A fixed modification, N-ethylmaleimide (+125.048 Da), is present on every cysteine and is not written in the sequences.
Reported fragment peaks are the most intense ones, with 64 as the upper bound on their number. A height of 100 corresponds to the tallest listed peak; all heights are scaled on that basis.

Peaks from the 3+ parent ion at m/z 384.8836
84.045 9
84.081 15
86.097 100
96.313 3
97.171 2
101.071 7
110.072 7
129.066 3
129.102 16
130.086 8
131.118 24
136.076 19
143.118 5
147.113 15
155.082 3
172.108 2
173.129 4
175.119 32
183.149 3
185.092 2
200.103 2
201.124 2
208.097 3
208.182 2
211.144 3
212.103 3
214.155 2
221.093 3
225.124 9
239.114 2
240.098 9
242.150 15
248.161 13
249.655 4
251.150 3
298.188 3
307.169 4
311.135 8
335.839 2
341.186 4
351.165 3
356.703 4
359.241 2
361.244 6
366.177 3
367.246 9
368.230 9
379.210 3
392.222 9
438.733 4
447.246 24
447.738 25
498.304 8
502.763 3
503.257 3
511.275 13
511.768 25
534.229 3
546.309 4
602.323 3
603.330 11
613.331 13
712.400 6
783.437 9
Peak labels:
y1	147.113
y2	248.161
y3	361.244
y4	498.304
y4^2	249.655
y5	613.331
y5^2	307.169
y6	712.400
y6^2	356.703
y7	783.437
y7^2	392.222
b2	242.150
y1-18	129.102
y1-17	130.086
y8-18^2	447.246
y8-17^2	447.738
y9-18^2	511.275
y9-17^2	511.768
b2-17	225.124
a2	214.155
p-17^3	379.210
int QA-28	172.108
int QA	200.103
int HL	251.150
int DHL	366.177
imm. Q-17	84.045
imm. K-17	84.081
imm. L/I	86.097
imm. Q	101.071
imm. H	110.072
Top hit: LQQAVDHLTK (99%)
Molecular formula: C50H85N15O16
Calculated mass: 1151.6299 Da
Precursor error: -0.8 ppm
Intensity explained: 66%
Bond coverage: 8 of 9
From protein: N(Alpha)-acetyltransferase 15/16, isoform A (Naa15-16, Q9VWI2)
Protein's organism: Drosophila melanogaster
Measured neutral mass: 1151.629 Da

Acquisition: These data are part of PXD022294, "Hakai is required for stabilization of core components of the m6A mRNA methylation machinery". The sample comes from Drosophila melanogaster. Experimental condition: strain: S2R+; material: cells; genotype: control knockdown (lacZ dsRNA). Proteolysis: trypsin. Tandem mass spectra were obtained on Q Exactive Plus by means of HCD fragmentation.